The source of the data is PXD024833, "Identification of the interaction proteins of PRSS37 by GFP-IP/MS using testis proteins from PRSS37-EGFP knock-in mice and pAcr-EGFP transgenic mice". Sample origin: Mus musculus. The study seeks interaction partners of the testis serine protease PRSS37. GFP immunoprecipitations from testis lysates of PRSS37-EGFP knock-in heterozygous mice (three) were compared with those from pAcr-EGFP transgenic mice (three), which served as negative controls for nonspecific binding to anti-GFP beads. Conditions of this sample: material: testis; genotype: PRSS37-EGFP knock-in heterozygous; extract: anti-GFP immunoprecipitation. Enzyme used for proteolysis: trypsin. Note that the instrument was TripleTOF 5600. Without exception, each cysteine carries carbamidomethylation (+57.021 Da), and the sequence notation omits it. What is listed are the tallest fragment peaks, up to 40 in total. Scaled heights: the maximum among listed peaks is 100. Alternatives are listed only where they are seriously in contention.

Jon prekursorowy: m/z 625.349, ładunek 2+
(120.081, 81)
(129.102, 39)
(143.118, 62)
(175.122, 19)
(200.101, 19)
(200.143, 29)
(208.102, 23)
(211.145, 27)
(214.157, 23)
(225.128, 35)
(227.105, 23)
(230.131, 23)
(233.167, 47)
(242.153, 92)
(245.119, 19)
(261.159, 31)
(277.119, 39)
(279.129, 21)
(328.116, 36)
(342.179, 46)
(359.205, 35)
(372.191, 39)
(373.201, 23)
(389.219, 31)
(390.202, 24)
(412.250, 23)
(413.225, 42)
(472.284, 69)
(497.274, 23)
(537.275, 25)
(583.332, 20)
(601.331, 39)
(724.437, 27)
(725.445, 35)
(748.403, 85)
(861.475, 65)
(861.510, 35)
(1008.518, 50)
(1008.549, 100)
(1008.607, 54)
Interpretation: LQFLFELPSR (high)
Mods: none | Molecular formula: C60H92N14O15 | Calculated mass: 1248.6867 Da | Intensity explained: 58% | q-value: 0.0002 | From protein: Vacuolar protein sorting-associated protein 51 homolog (Vps51, Q3UVL4) | Location: 177-186 | Species: Mus musculus | Neutral mass: 1248.683 Da
Fragment annotation:
(120.081, 81) [immonium F]
(129.102, 39) [unassigned]
(143.118, 62) [unassigned]
(175.122, 19) [y1]
(200.101, 19) [unassigned]
(200.143, 29) [unassigned]
(208.102, 23) [unassigned]
(211.145, 27) [internal LP]
(214.157, 23) [a2]
(225.128, 35) [unassigned]
(227.105, 23) [unassigned]
(230.131, 23) [unassigned]
(233.167, 47) [internal FL-CO]
(242.153, 92) [b2]
(245.119, 19) [unassigned]
(261.159, 31) [internal FL]
(277.119, 39) [internal FE]
(279.129, 21) [unassigned]
(328.116, 36) [unassigned]
(342.179, 46) [y3-NH3]
(359.205, 35) [y3]
(372.191, 39) [b3-NH3]
(373.201, 23) [unassigned]
(389.219, 31) [b3]
(390.202, 24) [internal LFE]
(412.250, 23) [unassigned]
(413.225, 42) [unassigned]
(472.284, 69) [y4]
(497.274, 23) [unassigned]
(537.275, 25) [internal FLFE]
(583.332, 20) [unassigned]
(601.331, 39) [y5]
(724.437, 27) [unassigned]
(725.445, 35) [unassigned]
(748.403, 85) [y6]
(861.475, 65) [y7]
(861.510, 35) [unassigned]
(1008.518, 50) [unassigned]
(1008.549, 100) [y8]
(1008.607, 54) [unassigned]